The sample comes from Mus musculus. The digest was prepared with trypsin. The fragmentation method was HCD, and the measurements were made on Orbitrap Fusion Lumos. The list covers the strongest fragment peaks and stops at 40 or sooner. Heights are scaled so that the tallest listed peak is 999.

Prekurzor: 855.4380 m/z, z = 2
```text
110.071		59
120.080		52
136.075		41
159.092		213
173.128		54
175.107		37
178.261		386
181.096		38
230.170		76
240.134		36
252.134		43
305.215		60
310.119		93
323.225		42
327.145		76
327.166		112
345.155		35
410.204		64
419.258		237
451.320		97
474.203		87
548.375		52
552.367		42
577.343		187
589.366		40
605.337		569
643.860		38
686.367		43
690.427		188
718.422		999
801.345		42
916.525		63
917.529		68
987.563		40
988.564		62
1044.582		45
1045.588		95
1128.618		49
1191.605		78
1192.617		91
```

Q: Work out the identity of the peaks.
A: y2 +VG = 175.11; b1 +(+304.21)-N = 419.26; b2 +W = 605.34; b3 +I = 718.42; b5 +PT = 916.53; b6 +A = 987.56; b7 +G = 1044.58; b8 +M(+15.99) = 1191.61; a2 = 577.34; a3 = 690.43; internal WGT-H2O = 327.15; internal PTAG = 327.17; internal WGT = 345.16; internal PTAGM(+15.99) = 474.20; imm(W) = 159.09; tag ion = 305.22; b5 isotope = 917.53; b8 isotope = 1192.62

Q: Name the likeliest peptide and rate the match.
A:
- (+304.21)-NWIPTAGM(+15.99)WGTVG - firm, 98%